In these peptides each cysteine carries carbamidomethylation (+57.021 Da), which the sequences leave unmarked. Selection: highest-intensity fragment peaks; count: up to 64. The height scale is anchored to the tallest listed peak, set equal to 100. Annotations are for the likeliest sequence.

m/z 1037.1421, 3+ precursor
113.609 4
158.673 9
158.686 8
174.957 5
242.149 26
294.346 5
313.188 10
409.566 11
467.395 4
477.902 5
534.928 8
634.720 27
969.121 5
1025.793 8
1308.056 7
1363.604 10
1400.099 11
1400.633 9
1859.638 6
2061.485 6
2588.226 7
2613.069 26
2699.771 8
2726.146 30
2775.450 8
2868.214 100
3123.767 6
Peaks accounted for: nothing assigned
Top candidate: unidentified
Observed mass: 3108.404 Da

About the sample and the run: Source species: Homo sapiens. The sample: strain: HCT116; material: cells; treatment: DSP crosslinking; extract: immunoprecipitation, on-bead tryptic digest. Digestion: trypsin. Mass spectrometer used: Q Exactive Plus. These are deconvoluted peaks, so an ion of higher charge, the precursor included, can appear at its 1+ m/z.